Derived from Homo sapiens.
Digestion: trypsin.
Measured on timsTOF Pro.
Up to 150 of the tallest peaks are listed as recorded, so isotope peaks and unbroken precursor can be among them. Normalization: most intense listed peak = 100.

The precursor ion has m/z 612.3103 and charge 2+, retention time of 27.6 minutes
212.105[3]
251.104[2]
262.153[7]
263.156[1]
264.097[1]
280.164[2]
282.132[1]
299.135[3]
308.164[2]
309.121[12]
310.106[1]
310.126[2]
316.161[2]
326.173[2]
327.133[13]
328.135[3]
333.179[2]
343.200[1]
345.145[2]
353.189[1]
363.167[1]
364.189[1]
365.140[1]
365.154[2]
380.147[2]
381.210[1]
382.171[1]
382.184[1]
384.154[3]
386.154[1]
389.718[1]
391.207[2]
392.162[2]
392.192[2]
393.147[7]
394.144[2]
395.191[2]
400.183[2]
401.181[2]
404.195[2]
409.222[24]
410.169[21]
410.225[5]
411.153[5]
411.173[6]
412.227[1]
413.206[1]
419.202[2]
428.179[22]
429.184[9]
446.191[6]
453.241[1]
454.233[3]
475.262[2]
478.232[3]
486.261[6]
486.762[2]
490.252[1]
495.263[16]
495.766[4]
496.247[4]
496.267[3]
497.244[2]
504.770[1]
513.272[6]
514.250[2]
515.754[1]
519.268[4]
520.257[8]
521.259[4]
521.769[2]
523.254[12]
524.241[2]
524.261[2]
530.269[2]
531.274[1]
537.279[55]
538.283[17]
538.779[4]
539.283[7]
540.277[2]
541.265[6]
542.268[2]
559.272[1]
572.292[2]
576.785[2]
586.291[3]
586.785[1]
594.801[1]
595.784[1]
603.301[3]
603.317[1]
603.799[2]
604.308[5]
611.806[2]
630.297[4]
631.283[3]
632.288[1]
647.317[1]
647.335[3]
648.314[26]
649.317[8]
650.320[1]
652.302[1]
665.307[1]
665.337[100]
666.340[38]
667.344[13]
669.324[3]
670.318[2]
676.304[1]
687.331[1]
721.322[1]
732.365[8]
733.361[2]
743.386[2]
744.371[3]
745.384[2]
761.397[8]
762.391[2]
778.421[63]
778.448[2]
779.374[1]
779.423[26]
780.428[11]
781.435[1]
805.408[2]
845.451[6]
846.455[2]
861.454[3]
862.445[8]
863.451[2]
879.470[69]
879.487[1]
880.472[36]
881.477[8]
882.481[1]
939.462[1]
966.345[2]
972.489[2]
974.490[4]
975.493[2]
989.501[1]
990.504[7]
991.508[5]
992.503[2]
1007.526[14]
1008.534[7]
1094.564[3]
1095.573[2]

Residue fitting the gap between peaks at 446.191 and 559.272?
The distance between the peaks is 113.081, which fits the residue mass of leucine or isoleucine (L/I), 113.084.

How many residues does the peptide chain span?
It contains 10 residues.

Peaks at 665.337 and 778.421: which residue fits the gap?
Subtraction gives 113.084, which matches the residue mass of leucine or isoleucine (L/I) (113.084).

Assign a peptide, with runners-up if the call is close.
ESQTLQQFSR (99%)

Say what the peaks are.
{"262.15": "y2", "263.16": "y2 isotope", "327.13": "b3-18", "328.14": "b3-18 isotope", "333.18": "y5^2+", "343.20": "QTL internal", "345.15": "b3", "363.17": "QFS internal", "389.72": "y6^2+", "391.21": "y3-18", "392.19": "y3-17", "404.20": "QQF internal", "409.22": "y3", "410.23": "y3 isotope", "428.18": "b4-18", "429.18": "b4-18 isotope", "446.19": "b4", "495.26": "y8-18^2+", "495.77": "y8-18^2+ isotope", "496.27": "y8-18^2+ 2nd isotope", "519.27": "y4-18", "520.26": "y4-17", "521.26": "y4-17 isotope", "531.27": "a5", "537.28": "y4", "538.28": "y4 isotope", "538.78": "y9-18^2+", "539.28": "y4 2nd isotope", "541.27": "b5-18", "542.27": "b5-18 isotope", "559.27": "b5", "603.30": "p-18^2+", "603.80": "p-18^2+ isotope", "647.34": "y5-18", "648.31": "y5-17", "649.32": "y5-17 isotope", "650.32": "y5-17 2nd isotope", "665.34": "y5", "666.34": "y5 isotope", "667.34": "y5 2nd isotope", "669.32": "b6-18", "670.32": "b6-17", "687.33": "b6", "761.40": "y6-17", "778.42": "y6", "779.42": "y6 isotope", "780.43": "y6 2nd isotope", "781.44": "y6 3rd isotope", "861.45": "y7-18", "862.45": "y7-17", "863.45": "y7-17 isotope", "879.47": "y7", "880.47": "y7 isotope", "881.48": "y7 2nd isotope", "882.48": "y7 3rd isotope", "989.50": "y8-18", "990.50": "y8-17", "991.51": "y8-17 isotope", "992.50": "y8-17 2nd isotope", "1007.53": "y8", "1008.53": "y8 isotope", "1094.56": "y9", "1095.57": "y9 isotope"}

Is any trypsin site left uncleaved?
Zero.